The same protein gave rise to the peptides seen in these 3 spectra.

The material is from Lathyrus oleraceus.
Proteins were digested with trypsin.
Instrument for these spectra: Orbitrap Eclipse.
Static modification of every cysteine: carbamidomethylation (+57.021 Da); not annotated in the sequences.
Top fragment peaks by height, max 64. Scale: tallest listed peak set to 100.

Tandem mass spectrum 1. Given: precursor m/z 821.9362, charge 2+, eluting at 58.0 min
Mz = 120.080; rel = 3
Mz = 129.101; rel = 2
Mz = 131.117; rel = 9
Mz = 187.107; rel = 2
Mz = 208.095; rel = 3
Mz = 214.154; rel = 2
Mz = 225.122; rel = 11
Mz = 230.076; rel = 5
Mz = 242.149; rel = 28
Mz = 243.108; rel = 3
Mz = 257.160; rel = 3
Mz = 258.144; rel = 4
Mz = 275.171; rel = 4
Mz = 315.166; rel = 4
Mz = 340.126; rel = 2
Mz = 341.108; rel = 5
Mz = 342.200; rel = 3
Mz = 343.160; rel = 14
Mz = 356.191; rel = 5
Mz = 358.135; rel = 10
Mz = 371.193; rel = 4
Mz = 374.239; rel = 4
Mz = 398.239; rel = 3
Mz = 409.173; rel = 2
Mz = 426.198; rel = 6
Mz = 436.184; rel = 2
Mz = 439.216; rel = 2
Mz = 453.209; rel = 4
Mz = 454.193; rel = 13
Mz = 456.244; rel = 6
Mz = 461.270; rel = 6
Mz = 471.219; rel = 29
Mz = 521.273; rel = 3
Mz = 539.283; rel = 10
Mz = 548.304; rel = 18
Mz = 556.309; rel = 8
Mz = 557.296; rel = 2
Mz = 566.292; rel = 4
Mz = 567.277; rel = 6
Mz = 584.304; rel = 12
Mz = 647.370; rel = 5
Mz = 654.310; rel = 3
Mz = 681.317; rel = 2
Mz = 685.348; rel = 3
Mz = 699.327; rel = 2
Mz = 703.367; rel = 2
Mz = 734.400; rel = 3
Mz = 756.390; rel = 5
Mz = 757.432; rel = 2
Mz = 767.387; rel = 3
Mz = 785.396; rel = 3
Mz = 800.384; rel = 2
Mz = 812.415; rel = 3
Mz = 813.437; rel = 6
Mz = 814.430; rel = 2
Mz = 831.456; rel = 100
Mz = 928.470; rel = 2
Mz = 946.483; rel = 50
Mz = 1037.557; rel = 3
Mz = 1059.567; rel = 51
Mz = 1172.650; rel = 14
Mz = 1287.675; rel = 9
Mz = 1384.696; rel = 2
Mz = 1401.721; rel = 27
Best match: IQNDIIDPSVSSVQK, very strong
Fragment matches: {"129.101": "y1-H2O+", "187.107": "int(SV)", "214.154": "a2+", "225.122": "b2-NH3+", "230.076": "int(ND)", "242.149": "b2+", "243.108": "int(QN)", "257.160": "y2-H2O+", "258.144": "y2-NH3+", "275.171": "y2+", "315.166": "int(SVQ)", "342.200": "int(DII)", "343.160": "int(NDI)", "356.191": "b3+", "358.135": "int(QND)", "371.193": "int(PSVS)", "374.239": "y3+", "453.209": "b4-H2O+", "454.193": "b4-NH3+", "456.244": "int(NDII)", "461.270": "y4+", "471.219": "b4+", "548.304": "y5+", "556.309": "a5+", "557.296": "int(PSVSSV)", "566.292": "b5-H2O+", "567.277": "b5-NH3+", "584.304": "b5+", "647.370": "y6+", "734.400": "y7+", "756.390": "y14-H2O++", "812.415": "b7+", "814.430": "y8-NH3+", "831.456": "y8+", "928.470": "y9-H2O+", "946.483": "y9+", "1059.567": "y10+", "1172.650": "y11+", "1287.675": "y12+", "1384.696": "y13-NH3+", "1401.721": "y13+"}

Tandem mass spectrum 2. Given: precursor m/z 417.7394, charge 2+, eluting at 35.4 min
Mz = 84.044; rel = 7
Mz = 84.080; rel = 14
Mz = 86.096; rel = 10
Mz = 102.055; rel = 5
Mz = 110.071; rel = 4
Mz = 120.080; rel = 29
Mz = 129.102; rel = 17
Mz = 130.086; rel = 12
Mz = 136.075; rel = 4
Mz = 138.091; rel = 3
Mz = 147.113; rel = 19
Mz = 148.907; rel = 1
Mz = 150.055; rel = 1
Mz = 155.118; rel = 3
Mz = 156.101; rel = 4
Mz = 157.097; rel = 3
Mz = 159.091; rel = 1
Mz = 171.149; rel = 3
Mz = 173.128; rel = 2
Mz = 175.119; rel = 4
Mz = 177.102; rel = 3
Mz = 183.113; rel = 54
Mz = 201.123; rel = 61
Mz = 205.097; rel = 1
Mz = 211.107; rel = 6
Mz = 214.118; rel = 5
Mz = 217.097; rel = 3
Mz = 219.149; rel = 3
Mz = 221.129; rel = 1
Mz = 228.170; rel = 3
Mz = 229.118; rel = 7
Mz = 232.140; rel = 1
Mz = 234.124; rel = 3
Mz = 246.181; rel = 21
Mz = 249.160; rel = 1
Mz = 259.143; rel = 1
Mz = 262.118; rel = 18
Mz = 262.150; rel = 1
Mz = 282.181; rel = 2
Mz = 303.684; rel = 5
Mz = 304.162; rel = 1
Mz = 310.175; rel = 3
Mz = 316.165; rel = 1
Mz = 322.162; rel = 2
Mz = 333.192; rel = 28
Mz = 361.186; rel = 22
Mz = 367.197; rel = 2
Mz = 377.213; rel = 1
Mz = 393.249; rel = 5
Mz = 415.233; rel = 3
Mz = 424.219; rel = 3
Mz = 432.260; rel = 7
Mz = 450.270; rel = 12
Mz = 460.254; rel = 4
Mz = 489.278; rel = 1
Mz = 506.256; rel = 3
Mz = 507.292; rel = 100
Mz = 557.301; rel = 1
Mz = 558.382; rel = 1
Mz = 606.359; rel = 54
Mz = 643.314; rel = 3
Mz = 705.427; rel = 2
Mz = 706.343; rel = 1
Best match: EVVGGFVK, very strong
Fragment matches: {"84.044": "Imm-E-H2O", "84.080": "Imm-K-NH3", "102.055": "a1+", "120.080": "Imm-F", "129.102": "y1-H2O+", "130.086": "y1-NH3+", "147.113": "y1+", "157.097": "int(VG)", "177.102": "int(GF-CO)", "201.123": "a2+", "205.097": "int(GF)", "211.107": "b2-H2O+", "214.118": "int(VGG)", "228.170": "y2-H2O+", "229.118": "b2+", "246.181": "y2+", "262.118": "int(GGF)", "303.684": "y6++", "304.162": "int(GFV)", "310.175": "b3-H2O+", "361.186": "int(VGGF)", "367.197": "b4-H2O+", "393.249": "y3+", "424.219": "b5-H2O+", "432.260": "y4-H2O+", "450.270": "y4+", "507.292": "y5+", "606.359": "y6+", "705.427": "y7+"}

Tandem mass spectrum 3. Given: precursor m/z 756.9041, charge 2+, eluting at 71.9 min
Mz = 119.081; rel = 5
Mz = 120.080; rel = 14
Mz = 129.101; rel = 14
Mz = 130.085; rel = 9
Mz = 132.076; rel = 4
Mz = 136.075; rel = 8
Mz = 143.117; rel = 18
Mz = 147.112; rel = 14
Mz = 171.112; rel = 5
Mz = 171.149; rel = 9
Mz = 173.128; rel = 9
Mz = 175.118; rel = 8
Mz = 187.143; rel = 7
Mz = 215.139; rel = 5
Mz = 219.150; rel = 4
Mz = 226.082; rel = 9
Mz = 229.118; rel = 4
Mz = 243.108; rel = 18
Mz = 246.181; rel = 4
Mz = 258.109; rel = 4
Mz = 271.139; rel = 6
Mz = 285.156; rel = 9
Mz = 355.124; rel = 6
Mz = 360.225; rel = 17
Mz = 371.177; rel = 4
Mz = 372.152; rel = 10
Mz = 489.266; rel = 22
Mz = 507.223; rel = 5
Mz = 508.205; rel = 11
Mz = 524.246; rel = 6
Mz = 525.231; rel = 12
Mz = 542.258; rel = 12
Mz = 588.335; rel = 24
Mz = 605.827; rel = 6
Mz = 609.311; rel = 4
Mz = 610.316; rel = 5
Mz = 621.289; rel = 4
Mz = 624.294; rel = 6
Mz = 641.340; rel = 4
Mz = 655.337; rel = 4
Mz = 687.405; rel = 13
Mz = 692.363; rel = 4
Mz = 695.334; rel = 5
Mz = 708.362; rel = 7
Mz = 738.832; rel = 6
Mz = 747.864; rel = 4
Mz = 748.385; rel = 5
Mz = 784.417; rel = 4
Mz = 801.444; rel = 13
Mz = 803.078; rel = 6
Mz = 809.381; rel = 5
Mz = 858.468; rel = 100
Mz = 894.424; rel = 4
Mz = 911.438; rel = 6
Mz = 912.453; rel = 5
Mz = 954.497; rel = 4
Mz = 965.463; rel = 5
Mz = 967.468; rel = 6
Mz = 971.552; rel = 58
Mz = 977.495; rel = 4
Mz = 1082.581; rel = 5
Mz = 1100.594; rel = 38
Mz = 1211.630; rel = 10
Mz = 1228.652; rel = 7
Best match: GLNQEIGNVVENVK, very strong
Fragment matches: {"129.101": "y1-H2O+", "130.085": "y1-NH3+", "143.117": "a2+", "147.112": "y1+", "171.112": "b2+", "229.118": "int(VE)", "243.108": "int(NQ)", "246.181": "y2+", "258.109": "int(QE)", "271.139": "int(GNV)", "285.156": "b3+", "360.225": "y3+", "372.152": "int(NQE)", "489.266": "y4+", "524.246": "b5-H2O+", "525.231": "b5-NH3+", "542.258": "b5+", "588.335": "y5+", "605.827": "y11-H2O++", "655.337": "b6+", "687.405": "y6+", "695.334": "b7-NH3+", "748.385": "parent-NH3++", "784.417": "y7-NH3+", "801.444": "y7+", "809.381": "b8-NH3+", "858.468": "y8+", "971.552": "y9+", "1082.581": "y10-H2O+", "1100.594": "y10+", "1211.630": "y11-NH3+", "1228.652": "y11+"}

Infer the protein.
G domain-containing protein (KIW84_061688, A0A9D5A791, Pisum sativum).

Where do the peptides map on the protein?
GLNQEIGNVVENVK (237-250), EVVGGFVK (332-339), IQNDIIDPSVSSVQK (718-732).

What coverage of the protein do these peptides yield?
37 out of 940 residues (4%).